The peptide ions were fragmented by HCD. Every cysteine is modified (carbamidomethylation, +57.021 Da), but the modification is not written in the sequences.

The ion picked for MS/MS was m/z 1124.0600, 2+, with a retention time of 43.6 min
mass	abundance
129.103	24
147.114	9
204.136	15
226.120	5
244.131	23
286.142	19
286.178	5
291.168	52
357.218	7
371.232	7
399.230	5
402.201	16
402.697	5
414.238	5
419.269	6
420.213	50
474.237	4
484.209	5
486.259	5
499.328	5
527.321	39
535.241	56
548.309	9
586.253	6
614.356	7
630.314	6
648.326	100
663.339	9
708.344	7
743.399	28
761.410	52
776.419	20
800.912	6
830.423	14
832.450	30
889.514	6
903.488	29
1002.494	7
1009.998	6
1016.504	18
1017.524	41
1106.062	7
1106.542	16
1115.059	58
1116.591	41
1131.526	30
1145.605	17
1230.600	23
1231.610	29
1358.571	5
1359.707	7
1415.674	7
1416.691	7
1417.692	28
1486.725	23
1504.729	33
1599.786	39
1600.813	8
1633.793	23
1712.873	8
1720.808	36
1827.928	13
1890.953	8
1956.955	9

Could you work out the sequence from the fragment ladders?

Charge 2+ and m/z 1124.0600 put the neutral mass of the precursor at 2246.105 Da.

y series | from C-terminus | start H2O + H+ (19.018):
y1 147.114: +128.096 = K
y2 204.136: +57.022 = G
y3 291.168: +87.032 = S
y4 420.213: +129.045 = E
y5 535.241: +115.028 = D
y6 648.326: +113.085 = L/I
y7 761.410: +113.084 = L/I
y8 832.450: +71.040 = A
y9 903.488: +71.038 = A
y10 1017.524: +114.036 = N
y11 1116.591: +99.067 = V
y12 1231.610: +115.019 = D
y 1417.692: +186.082 = a gap consistent with W, or A + D, or E + G, or S + V
y 1504.729: +87.037 = S
y 1720.808: +216.079 = a gap consistent with D + T, or E + S
Last y -> MH+ (whole peptide): 526.30 = a gap (residues unknown)

With a proton (1.007) as the starting point, the b ladder from the N-terminus reads:
b2 244.131: +243.124 = a gap consistent with D + K, or R + S
b3 357.218: +113.087 = L/I
b4 414.238: +57.020 = G
b5 527.321: +113.083 = L/I
b6 614.356: +87.035 = S
b7 743.399: +129.043 = E
b8 830.423: +87.024 = S
b 1016.504: +186.081 = a gap consistent with W, or A + D, or E + G, or S + V
b 1131.526: +115.022 = D
b 1230.600: +99.074 = V
b 1415.674: +185.074 = a gap consistent with A + N, or G + Q
b 1486.725: +71.051 = A
b 1827.928: +341.203 = a gap (residues unknown)
b 1956.955: +129.027 = E
Delta mass, final b ion to full peptide (MH+ minus water): 272.15 = a gap (residues unknown)

What the steps support is [243.124 Da]LGLSES[186.081 Da]DVNAALLDESGK; they leave the rest open. Leu and Ile weigh the same, so both are written L.

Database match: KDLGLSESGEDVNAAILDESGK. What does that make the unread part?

243.124: KD, 243.122 by calculation
186.081: GE, 186.064 by calculation
Whole peptide: calculated 2246.091 Da, measured 2246.105.

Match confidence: 99%
Assignments: y1-H2O = 129.10 | y1 = 147.11 | y2 = 204.14 | b2-H2O = 226.12 | b2 = 244.13 | DLG internal = 286.14 | y3 = 291.17 | b3 = 357.22 | LGLS internal = 371.23 | DLGL internal = 399.23 | y4-H2O = 402.20 | b4 = 414.24 | y4 = 420.21 | a5 = 499.33 | b5 = 527.32 | y5 = 535.24 | b6 = 614.36 | y6-H2O = 630.31 | y6 = 648.33 | b14^2 = 708.34 | b7 = 743.40 | y7 = 761.41 | b8 = 830.42 | y8 = 832.45 | y9 = 903.49 | y20^2 = 1002.49 | b10 = 1016.50 | y10 = 1017.52 | precursor-H2O^2 = 1115.06 | y11 = 1116.59 | b11 = 1131.53 | b12 = 1230.60 | y12 = 1231.61 | b14 = 1415.67 | y14 = 1417.69 | b15 = 1486.73 | y15 = 1504.73 | b16 = 1599.79 | y16 = 1633.79 | b17 = 1712.87 | y17 = 1720.81 | b18 = 1827.93 | b19 = 1956.96